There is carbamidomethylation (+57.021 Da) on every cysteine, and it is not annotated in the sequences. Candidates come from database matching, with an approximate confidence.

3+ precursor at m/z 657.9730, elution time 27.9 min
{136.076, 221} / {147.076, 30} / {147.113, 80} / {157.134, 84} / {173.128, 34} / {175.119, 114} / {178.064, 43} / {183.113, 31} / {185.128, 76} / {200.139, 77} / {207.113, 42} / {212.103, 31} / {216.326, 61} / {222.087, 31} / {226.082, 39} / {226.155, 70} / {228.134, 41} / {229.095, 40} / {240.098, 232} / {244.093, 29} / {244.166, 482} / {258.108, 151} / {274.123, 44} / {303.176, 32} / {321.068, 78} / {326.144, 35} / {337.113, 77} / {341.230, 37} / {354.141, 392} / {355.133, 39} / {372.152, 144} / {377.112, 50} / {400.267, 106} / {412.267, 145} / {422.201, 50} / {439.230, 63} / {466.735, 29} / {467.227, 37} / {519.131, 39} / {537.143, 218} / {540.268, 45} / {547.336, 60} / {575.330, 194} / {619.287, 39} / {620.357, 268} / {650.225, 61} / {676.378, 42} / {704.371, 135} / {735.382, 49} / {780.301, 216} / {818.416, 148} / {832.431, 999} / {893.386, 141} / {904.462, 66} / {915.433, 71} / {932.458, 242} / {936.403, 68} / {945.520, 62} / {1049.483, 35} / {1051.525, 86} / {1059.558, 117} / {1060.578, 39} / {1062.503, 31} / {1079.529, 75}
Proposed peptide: RLAAYENNFICCTDPK
Certainty: 99%
Other possibilities: n/a
Modified residues: only the fixed ones; Matched intensity: 42%; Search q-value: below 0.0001; Neutral mass: 1970.897 Da
Annotation: 147.113 is y1+, 244.166 is y2+, 780.301 is y6+, 893.386 is y7+, 341.230 is b3+, 412.267 is b4+, 575.330 is b5+, 704.371 is b6+, 818.416 is b7+, 932.458 is b8+, 466.735 is b8++, 1079.529 is b9+, 540.268 is b9++, 226.155 is y2-H2O+, 915.433 is b8-NH3+, 1062.503 is b9-NH3+, 547.336 is a5+, 676.378 is a6+, 904.462 is a8+, 1051.525 is a9+, 377.112 is internal-CTD, 537.143 is internal-CCTD, 136.076 is immonium Y
Likely co-fragmented peptide: EQNIPDAFVQR, charge 2, m/z 658.83; its peaks: 175.119 is y1+, 258.108 is b2+, 303.176 is y2+, 372.152 is b3+, 735.382 is y6+, 832.431 is y7+, 945.520 is y8+, 1059.558 is y9+

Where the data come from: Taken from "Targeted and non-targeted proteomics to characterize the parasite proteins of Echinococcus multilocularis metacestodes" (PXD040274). The biological source of the sample is Echinococcus multilocularis. Recorded for this sample: material: metacestode vesicle tissue; method: nanoLC C18, Q Exactive, data-dependent label-free. Digestion was done with trypsin. Tandem mass spectra were obtained by HCD.